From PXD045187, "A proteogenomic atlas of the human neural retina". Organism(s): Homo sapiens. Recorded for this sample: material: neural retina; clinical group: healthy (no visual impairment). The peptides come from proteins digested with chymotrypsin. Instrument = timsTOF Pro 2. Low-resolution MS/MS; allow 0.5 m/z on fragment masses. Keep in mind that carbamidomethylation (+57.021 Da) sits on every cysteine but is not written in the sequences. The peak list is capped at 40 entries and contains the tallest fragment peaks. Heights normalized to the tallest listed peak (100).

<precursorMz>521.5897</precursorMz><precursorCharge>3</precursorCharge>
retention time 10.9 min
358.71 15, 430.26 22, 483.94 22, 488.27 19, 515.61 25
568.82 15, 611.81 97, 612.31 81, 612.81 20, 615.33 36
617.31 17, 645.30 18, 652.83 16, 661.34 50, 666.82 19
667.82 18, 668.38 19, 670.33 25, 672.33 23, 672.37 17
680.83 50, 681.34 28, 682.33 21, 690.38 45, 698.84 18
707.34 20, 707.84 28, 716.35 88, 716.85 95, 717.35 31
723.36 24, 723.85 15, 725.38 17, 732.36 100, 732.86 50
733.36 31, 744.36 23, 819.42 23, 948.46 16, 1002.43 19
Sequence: VGKDSQEEEKTEAL
Confidence: 99%
Other contenders: -
Modified residues: none | Elemental formula: C64H107N17O28 | Explained intensity: 34% | Bond coverage: 7 of 13 | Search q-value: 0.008 | Measured neutral mass: 1561.747 Da | Residues the ladder does not order: G2-Q6, K10-E12
Annotation:
515.61 prec-H2O^3+
615.33 b6
680.83 b12^2+
690.38 y6
707.34 b13-H2O^2+
716.35 b13^2+
732.36 y13^2+
744.36 b7
819.42 y7
948.46 y8
1002.43 b9